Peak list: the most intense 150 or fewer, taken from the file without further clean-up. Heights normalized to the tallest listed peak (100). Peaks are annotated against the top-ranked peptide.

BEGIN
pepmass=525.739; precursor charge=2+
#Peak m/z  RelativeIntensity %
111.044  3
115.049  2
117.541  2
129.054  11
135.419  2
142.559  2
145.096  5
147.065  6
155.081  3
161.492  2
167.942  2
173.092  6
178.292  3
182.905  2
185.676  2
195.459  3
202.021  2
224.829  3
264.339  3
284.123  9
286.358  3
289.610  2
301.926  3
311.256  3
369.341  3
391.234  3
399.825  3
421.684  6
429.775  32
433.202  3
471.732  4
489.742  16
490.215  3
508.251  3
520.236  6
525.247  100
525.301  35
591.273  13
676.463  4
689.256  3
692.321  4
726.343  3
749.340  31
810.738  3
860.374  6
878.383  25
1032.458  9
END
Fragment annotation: 145.096 (a_2), 155.081 (b_2-H2O), 173.092 (b_2), 284.123 (b_3-H2O), 433.202 (y_3), 490.215 (y_9^2), 520.236 (y_4), 591.273 (y_5), 692.321 (y_6), 749.340 (y_7), 860.374 (y_8-H2O), 878.383 (y_8)
Possible sequences:
1. ATEGTASEER: 0.99
Mods: none | Elemental formula: C40H67N13O20 | Theoretical neutral mass: 1049.4625 Da | Explained intensity: 29% | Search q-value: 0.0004 | Protein match: CapZ-interacting protein (Rcsd1, Q3UZA1) | Protein positions: 313-322 | Taxon: Mus musculus | Precursor neutral mass: 1049.463 Da | Order not fixed by the main ion series: E8-R10

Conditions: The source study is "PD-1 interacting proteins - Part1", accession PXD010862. Species of origin: Mus musculus. The sample: material: CD4+ effector T cells; extract: Strep-Tactin affinity purification of PD-1 complexes. Enzyme used for proteolysis: trypsin. Tandem mass spectra were obtained on Orbitrap Fusion Lumos. Fragment peaks have been charge-reduced to 1+ wherever their charge could be determined.